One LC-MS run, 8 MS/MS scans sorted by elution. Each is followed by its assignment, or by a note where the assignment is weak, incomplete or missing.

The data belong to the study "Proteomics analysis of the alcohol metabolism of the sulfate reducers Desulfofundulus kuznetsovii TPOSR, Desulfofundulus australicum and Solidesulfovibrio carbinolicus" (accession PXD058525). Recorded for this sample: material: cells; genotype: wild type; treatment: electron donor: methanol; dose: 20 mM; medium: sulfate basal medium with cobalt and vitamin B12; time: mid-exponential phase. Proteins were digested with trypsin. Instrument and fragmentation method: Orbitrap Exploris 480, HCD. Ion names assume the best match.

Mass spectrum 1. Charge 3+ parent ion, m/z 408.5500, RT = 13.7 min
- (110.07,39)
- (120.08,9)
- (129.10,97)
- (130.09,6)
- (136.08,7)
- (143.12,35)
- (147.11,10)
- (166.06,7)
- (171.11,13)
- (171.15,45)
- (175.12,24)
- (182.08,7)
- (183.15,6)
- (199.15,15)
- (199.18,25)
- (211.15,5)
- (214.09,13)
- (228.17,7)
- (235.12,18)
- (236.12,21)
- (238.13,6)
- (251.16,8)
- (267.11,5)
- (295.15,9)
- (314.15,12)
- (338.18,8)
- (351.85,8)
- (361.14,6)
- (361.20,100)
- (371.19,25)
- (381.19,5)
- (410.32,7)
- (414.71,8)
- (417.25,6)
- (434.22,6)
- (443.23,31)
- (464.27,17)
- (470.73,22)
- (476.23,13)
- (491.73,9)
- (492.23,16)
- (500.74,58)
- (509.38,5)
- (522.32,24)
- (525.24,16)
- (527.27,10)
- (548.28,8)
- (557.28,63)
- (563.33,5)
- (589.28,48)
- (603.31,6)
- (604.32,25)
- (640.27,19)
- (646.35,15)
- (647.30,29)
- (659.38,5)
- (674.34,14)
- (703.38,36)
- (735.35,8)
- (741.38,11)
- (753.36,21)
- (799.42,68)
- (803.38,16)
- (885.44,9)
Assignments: y1 +R 175.12; y2 +Y 338.18; y3^2 +H 238.13; y5 +GA 603.31; y6 +A 674.34; y7 +E 803.38; y8^2 +H 470.73; y8^3 314.15; y9^2 +L 527.27; y9^3 351.85; b2 +GL 171.11; a2 143.12; imm(H) 110.07; imm(Y) 136.08
Putative peptide: GLLHEAGAHYR
Assignment confidence: high

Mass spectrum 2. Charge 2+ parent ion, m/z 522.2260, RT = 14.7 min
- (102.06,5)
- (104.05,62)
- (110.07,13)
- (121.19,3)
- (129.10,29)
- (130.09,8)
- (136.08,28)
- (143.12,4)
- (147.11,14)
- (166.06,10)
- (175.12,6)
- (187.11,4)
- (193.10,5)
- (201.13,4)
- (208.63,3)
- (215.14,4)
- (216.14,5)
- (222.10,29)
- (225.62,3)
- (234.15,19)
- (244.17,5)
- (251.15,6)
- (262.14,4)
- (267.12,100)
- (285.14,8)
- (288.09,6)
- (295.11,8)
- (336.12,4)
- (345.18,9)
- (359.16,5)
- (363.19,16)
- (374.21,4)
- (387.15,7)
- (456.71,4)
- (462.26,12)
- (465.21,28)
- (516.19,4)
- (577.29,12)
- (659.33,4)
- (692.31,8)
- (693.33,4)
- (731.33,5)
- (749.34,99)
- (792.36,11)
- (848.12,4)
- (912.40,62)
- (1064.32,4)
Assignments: y1 +K 147.11; y2 +S 234.15; y3 +E 363.19; y4 +V 462.26; y5 +D 577.29; y6 +D 692.31; y7 +G 749.34; y8 +Y 912.40; y8^2 456.71; b2 +MY 295.11; y1-H2O 129.10; y1-NH3 130.09; y2-H2O 216.14; y3-H2O 345.18; y7-H2O 731.33; a2 267.12; internal GDD 288.09; internal YGD 336.12; internal GDDV 387.15; imm(E) 102.06; imm(M) 104.05; imm(Y) 136.08
Putative peptide: MYGDDVESK
Assignment confidence: high

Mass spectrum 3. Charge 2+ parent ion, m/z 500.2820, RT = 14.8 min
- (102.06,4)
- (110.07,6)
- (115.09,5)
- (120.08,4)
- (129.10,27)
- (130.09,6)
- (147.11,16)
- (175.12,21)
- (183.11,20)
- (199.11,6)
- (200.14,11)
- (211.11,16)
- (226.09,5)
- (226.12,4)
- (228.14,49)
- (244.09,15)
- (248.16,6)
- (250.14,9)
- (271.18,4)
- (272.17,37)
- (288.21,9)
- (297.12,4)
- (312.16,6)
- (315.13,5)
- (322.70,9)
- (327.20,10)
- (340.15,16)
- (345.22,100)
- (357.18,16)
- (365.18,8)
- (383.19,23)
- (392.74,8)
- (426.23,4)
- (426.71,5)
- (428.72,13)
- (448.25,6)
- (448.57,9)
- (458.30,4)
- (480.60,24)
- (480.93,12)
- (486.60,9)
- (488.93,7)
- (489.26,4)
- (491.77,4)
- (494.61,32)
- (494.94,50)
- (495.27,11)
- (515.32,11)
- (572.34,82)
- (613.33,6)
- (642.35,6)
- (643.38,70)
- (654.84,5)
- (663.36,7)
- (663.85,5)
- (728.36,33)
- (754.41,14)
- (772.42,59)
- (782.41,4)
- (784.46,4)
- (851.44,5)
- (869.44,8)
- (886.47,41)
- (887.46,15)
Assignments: y1 +K 147.11; y2 +T 248.16; y3 +P 345.22; y4 +L 458.30; y5 +G 515.32; y6 +G 572.34; y7 +A 643.38; y8 +E 772.42; y9 +N 886.47; b2 +LN 228.14; b3 +E 357.18; y1-H2O 129.10; y1-NH3 130.09; y3-H2O 327.20; y8-H2O 754.41; y9-NH3 869.44; b2-NH3 211.11; b3-NH3 340.15; a2 200.14; parent-NH3^2 491.77; internal PT 199.11; internal NE-H2O 226.09; internal NE 244.09; internal NEA-H2O 297.12; internal NEA 315.13; imm(E) 102.06
Putative peptide: LNEAGGLPTK
Assignment confidence: high

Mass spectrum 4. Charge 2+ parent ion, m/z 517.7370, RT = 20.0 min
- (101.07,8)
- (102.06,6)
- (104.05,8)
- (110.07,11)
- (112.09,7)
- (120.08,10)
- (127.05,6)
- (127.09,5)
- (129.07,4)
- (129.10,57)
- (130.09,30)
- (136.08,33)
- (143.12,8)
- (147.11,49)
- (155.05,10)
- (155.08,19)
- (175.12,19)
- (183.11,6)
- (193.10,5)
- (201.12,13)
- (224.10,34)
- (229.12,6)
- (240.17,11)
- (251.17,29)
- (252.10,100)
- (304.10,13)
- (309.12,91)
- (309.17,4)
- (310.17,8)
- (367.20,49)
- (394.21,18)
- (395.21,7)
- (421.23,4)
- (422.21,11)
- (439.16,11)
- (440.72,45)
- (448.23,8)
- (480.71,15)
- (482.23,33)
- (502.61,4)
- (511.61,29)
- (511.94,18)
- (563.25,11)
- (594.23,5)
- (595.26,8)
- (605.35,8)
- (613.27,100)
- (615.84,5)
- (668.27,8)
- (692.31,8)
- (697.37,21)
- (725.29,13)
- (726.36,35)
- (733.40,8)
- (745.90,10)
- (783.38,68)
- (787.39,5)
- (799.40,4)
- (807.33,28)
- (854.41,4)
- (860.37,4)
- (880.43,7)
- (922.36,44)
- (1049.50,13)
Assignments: y1 +K 147.11; y2 +Y 310.17; y3 +G 367.20; y4 +D 482.23; y5 +M 613.27; y6 +I 726.36; y7 +G 783.38; y8 +P 880.43; y8^2 440.72; b2 +GN[Ammonia-loss] 155.05; b3 +P 252.10; b4 +G 309.12; b5 +I 422.21; b7 +MD 668.27; b8 +G 725.29; y1-H2O 129.10; y1-NH3 130.09; y5-H2O 595.26; y9-NH3^2 480.71; a2 127.05; a3 224.10; a5 394.21; internal PG-CO 127.09; internal PG 155.08; internal MDG 304.10; imm(M) 104.05; imm(Y) 136.08
Putative peptide: GN[Ammonia-loss]PGIMDGYK
Assignment confidence: medium

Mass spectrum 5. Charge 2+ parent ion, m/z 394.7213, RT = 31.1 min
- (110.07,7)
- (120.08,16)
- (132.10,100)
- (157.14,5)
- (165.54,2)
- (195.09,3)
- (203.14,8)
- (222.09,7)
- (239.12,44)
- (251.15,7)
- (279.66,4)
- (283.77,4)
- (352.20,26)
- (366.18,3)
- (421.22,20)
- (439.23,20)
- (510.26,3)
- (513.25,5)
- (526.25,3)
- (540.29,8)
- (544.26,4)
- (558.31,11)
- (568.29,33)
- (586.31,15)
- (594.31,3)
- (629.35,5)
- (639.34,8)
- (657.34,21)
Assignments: y1 +L 132.10; y2 +A 203.14; b2 +TH 239.12; b3 +L 352.20; b4 +S 439.23; b5 +F 586.31; b6 +A 657.34; b4-H2O 421.22; b5-H2O 568.29; a5 558.31; a6 629.35; internal HL 251.15; imm(H) 110.07; imm(F) 120.08
Putative peptide: THLSFAL
Assignment confidence: high

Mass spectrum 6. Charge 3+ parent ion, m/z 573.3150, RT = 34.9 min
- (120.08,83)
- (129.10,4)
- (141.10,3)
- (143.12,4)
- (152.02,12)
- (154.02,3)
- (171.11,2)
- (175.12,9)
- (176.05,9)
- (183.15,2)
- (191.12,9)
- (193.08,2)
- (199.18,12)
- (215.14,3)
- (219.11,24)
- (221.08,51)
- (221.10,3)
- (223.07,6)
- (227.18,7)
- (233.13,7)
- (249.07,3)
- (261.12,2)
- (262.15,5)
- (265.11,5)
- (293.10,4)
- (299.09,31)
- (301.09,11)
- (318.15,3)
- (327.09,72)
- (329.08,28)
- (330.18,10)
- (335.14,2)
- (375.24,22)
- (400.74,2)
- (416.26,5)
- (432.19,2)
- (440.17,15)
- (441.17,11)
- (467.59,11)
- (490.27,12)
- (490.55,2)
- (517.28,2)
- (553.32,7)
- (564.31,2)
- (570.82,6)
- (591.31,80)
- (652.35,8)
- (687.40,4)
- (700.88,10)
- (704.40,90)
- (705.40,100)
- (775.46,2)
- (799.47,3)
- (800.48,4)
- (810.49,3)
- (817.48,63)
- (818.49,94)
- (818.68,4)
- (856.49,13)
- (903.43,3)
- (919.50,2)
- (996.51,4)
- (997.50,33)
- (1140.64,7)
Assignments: y1 +R 175.12; y3 +LQ 416.26; y4 +H 553.32; y6 +FV 799.47; y7 +G 856.49; y10 +GNI 1140.64; y10^2 570.82; y11^2 +Y 652.35; y12^2 +P 700.88; y12^3 467.59; b2 +FA 219.11; a2 191.12; imm(F) 120.08
Putative peptide: FAVPYGNIGFVHLQR
Assignment confidence: fairly high

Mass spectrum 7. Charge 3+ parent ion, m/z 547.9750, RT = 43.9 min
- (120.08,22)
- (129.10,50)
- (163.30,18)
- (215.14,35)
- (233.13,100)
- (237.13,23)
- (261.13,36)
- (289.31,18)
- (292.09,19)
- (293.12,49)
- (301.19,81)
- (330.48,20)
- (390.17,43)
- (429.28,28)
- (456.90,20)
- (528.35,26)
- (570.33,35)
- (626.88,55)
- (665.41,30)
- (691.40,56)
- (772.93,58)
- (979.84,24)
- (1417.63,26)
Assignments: y3 +PGK 301.19; y4 +K 429.28; y4^2 215.14; y5 +V 528.35; y6 +H 665.41; y10^2 570.33; y11^2 +I 626.88; y12^2 +E 691.40; y13^2 +Y 772.93; b2 +PY 261.13; b3 +E 390.17; y1-H2O 129.10; a2 233.13; internal HV 237.13; internal YE 293.12; imm(F) 120.08
Putative peptide: PYEIVDFLHVKPGK
Assignment confidence: high

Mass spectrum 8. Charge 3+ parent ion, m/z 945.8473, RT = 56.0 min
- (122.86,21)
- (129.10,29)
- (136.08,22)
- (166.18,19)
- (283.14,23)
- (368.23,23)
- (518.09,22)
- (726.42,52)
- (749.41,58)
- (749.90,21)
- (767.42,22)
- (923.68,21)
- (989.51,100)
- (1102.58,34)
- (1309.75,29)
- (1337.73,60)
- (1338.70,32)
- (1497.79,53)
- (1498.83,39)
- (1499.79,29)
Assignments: y9 989.51; y10 +L 1102.58; y14 1497.79; y14^2 749.41; b6 726.42; b12 1337.73; internal PQG 283.14
Putative peptide: DRLEIVPWGTGIPQGLLPVMALMDGR at M+1
Assignment confidence: low